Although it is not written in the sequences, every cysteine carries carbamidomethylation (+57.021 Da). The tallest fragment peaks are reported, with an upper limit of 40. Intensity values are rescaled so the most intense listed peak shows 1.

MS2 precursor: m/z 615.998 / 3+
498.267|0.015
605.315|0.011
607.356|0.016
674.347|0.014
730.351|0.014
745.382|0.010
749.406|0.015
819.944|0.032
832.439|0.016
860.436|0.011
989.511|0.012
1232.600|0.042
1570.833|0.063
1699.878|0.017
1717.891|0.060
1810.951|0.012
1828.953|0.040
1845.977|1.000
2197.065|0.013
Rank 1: KGYPEVALHFVK[hydroxyisobutyryl]DEK
Posterior probability: 0.35
Close rivals: none found
Precursor neutral mass: 1844.972 Da
Fragment assignments: 498.267 (b9²⁺); 605.315 (y4); 674.347 (b6); 745.382 (b7); 749.406 (y12²⁺); 1570.833 (b13); 1699.878 (b14); 1717.891 (y14); 1845.977 (precursor)

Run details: The sample was sourced from Mus musculus. The study asks whether protein lactylation drives the transition from acute kidney injury to chronic kidney disease in mice. Severe and moderate ischemic AKI models (35 or 25 min bilateral renal ischemia) were compared, and the lactylome of kidney tissue was profiled over time after injury. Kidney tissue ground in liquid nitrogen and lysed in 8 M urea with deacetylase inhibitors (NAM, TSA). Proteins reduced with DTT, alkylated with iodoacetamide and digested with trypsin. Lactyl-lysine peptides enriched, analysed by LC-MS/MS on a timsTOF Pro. Recorded for this sample: material: kidney. The digestion used trypsin. Instrument for these spectra: timsTOF Pro. Fragment m/z values are singly charged equivalents where a charge could be assigned, and as recorded otherwise.